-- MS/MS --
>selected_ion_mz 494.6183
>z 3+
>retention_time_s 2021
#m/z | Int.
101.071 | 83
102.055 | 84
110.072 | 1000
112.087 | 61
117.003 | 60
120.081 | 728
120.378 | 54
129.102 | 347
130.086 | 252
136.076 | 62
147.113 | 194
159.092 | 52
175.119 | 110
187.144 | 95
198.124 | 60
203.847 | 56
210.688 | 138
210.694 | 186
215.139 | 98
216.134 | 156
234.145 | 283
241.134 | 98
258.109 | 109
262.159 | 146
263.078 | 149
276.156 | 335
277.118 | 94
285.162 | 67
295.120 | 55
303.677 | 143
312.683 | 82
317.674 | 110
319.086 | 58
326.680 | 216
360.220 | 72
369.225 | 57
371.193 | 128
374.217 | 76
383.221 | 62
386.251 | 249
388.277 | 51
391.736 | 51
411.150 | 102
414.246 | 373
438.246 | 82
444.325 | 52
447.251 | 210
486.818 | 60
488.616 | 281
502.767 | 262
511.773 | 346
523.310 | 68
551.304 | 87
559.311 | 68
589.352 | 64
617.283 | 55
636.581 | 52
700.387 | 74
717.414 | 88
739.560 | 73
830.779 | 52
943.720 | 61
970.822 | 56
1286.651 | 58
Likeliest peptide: RSGIHTLQELLSK
P(correct): 99%
PTMs: none
Molecular formula: C64H112N20O20
Monoisotopic mass: 1480.8362 Da
Precursor mass error: -2.1 ppm
Matched intensity: 65%
Backbone bonds with an ion: 8 of 12
Order not fixed by the main ion series: R1-I4
Assignments: 110.072 (imm. H), 414.246 (b4), 129.102 (y1-H2O), 511.773 (b9 2+), 276.156 (b5 2+), 234.145 (y2), 488.616 (parent-H2O 3+), 502.767 (b9-H2O 2+), 130.086 (y1-NH3), 386.251 (a4), 326.680 (b6 2+), 447.251 (b8 2+), 147.113 (y1), 216.134 (y2-H2O), 371.193 (LQE internal), 317.674 (b6-H2O 2+), 258.109 (QE internal), 215.139 (TL internal), 187.144 (TL-CO internal), 717.414 (y6), 551.304 (b5), 102.055 (imm. E), 101.071 (imm. Q), 438.246 (b8-H2O 2+), 374.217 (b7-H2O 2+), 700.387 (y6-NH3), 559.311 (b10-H2O 2+), 523.310 (a5), 589.352 (y5), 383.221 (b7 2+), 112.087 (imm. R-NH3)

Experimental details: Proteins were digested with trypsin. Instrument: Q Exactive.